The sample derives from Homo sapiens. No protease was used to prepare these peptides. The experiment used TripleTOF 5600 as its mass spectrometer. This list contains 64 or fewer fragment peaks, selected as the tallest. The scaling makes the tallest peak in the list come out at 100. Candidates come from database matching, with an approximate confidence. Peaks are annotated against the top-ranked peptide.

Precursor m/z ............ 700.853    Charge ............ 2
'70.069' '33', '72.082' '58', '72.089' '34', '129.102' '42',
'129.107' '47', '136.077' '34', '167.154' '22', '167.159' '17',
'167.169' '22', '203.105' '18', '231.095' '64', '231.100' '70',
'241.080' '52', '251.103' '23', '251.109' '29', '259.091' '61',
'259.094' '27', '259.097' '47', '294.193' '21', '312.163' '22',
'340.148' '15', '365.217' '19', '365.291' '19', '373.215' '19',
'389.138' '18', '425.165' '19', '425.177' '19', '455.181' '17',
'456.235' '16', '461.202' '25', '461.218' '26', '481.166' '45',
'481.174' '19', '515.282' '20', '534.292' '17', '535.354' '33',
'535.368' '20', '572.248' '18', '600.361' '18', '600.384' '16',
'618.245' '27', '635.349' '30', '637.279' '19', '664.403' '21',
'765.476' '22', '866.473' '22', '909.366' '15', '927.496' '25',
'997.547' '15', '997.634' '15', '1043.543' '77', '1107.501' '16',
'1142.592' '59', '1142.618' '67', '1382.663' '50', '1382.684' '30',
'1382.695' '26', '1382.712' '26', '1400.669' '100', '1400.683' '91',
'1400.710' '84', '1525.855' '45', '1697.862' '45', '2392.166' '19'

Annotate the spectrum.
535.354 is y4+; 664.403 is y5+; 1043.543 is y8+; 1142.618 is y9+; 259.091 is b2+; 1107.501 is b9+; 241.080 is b2-H2O+; 340.148 is b3-H2O+; 455.181 is b4-H2O+; 618.245 is b5-H2O+; 231.100 is a2+; 1400.683 is p+; 72.082 is Imm-V; 136.077 is Imm-Y

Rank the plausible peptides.
EEVDYTEKLKF (confident, 99%)

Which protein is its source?
Protein PRRC2A (PRRC2A, P48634), residues 331 to 341.

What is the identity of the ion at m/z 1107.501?
The peak at m/z 1107.501 comes from b9+, that is, the first 9 residues (EEVDYTEKL), charge 1+.